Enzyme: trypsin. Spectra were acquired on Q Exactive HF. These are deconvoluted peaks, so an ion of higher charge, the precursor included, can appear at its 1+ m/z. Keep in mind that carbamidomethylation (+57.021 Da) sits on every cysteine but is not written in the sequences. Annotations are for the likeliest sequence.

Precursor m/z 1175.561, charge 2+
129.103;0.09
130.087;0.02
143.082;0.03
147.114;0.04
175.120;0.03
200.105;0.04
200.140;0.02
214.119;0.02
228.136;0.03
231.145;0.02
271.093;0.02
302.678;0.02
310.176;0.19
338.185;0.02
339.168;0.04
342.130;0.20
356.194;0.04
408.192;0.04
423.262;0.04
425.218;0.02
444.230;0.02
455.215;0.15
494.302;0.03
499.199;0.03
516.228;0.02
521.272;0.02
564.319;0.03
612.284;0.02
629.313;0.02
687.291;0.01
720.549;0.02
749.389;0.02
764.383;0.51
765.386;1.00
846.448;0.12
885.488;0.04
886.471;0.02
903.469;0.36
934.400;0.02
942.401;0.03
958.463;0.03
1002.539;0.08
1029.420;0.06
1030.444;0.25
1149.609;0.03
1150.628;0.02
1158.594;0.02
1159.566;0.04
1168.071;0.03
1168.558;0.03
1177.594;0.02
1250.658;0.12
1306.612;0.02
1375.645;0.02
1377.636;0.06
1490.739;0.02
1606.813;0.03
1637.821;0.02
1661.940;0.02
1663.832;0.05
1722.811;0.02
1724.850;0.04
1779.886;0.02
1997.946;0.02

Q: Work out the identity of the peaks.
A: 147.114 = y1, 564.319 = y5, 749.389 = y8, 846.448 = y9, 903.469 = y10, 1002.539 = y11, 1149.609 = y12, 1250.658 = y13, 1606.813 = y16, 1663.832 = y17, 143.082 = b2, 214.119 = b3, 687.291 = b7, 129.103 = y1-H2O, 130.087 = y1-NH3, 425.218 = b5-H2O

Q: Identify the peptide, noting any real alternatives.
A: AAAQTEDGPCVTFVGPGGAGNFVK (prob. 99%)

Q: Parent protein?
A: 6-phosphogluconate dehydrogenase, decarboxylating (BRADI_1g54350v3, A0A2K2DRD6), residues 257 to 280.